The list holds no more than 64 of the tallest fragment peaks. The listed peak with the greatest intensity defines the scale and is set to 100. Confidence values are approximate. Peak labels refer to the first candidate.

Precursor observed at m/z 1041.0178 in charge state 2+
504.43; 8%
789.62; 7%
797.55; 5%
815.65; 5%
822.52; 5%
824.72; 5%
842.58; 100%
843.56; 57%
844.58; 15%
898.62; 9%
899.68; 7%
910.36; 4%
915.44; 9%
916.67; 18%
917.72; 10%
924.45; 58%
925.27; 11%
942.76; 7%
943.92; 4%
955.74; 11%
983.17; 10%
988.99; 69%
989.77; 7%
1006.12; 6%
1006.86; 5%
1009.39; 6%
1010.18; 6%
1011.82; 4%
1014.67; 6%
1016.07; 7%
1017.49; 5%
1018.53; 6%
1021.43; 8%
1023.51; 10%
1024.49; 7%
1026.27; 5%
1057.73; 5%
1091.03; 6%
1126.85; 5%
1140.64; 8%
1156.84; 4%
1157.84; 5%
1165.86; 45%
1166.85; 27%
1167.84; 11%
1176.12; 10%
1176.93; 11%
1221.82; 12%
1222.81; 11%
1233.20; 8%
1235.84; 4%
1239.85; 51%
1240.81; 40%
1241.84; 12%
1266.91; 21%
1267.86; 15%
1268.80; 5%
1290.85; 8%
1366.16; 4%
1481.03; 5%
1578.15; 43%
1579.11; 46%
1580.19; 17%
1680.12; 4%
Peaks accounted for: 842.58 y7; 955.74 y8 +I; 1165.86 y10 +PI; 1266.91 y11 +T; 1481.03 y13 +DV; 1578.15 y14 +P; 789.62 y14^2+; 924.45 y17^2+ +PAT; 504.43 b5; 815.65 b8 +PDV; 916.67 b9 +T; 1126.85 b11 +PI; 1239.85 b12 +I; 824.72 y7-H2O; 797.55 b8-H2O; 898.62 b9-H2O; 1221.82 b12-H2O; 843.56 y7 13C; 899.68 b9-H2O 13C; 917.72 b9 13C; 1166.85 y10 13C; 1222.81 b12-H2O 13C; 1240.81 b12 13C; 1267.86 y11 13C; 1579.11 y14 13C
First choice: M[+15.9949]SPATPDVTPIIPQTEPDR
Est. probability: 0.90
PTMs: oxidation on M1
Formula: C89H145N23O32S
Theoretical neutral mass: 2080.0147 Da
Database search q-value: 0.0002
Protein: Uncharacterized protein (SELMODRAFT_131954, D8T4T5)

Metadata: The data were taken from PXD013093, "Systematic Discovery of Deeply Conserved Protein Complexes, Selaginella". The sample under study is from Selaginella moellendorffii. Digestion enzyme: trypsin. Spectra were acquired on Orbitrap Fusion Lumos. Expect fragment mass errors of up to 0.5 m/z.